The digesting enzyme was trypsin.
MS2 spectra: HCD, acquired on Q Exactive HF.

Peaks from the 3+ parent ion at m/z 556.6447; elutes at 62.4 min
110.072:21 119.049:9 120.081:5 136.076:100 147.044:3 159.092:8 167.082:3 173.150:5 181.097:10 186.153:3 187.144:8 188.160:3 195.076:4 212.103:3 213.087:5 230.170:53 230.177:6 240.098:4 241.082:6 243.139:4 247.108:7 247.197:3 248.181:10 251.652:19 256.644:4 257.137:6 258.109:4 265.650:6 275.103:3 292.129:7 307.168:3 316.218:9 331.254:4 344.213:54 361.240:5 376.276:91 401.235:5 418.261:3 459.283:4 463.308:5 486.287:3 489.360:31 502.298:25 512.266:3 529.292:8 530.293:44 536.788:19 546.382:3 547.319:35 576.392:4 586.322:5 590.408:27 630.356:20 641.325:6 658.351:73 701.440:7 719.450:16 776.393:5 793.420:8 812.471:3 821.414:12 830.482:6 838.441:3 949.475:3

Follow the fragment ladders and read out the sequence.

The 3+ precursor at m/z 556.6447 corresponds to a neutral mass of 1666.912 Da.

From the C-terminus, the y series, with water plus one proton (19.018) as its origin:
y1 376.276: +357.258 = K(+229.16)
y2 489.360: +113.084 = L/I
y3 590.408: +101.048 = T
y4 719.450: +129.042 = E
From the last y ion to the intact peptide (MH+): 948.47 = an unread stretch

Here is the b series, read from the N-terminus and starting from a proton (1.007):
b1 344.213: +343.206 = N with the terminal +229.16
b2 530.293: +186.080 = W
b3 658.351: +128.058 = Q
b4 821.414: +163.063 = Y
b5 949.475: +128.061 = Q

The peptide assignment is [+229.1629]-NWQYQETIK[+229.1629], for which the calculated mass is 1666.908 Da. Caveat: nothing in these steps tells L from I.

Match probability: 99%
Marked peaks: 376.276 (y1); 489.360 (y2); 590.408 (y3); 719.450 (y4); 344.213 (b1); 530.293 (b2); 658.351 (b3); 821.414 (b4); 949.475 (b5); 701.440 (y4-18); 830.482 (y5-17); 641.325 (b3-17); 316.218 (a1); 502.298 (a2); 630.356 (a3); 793.420 (a4); 240.098 (int QE-18); 258.109 (int QE); 292.129 (int QY); 136.076 (Y immonium); 159.092 (W immonium); 230.170 (cleaved tag)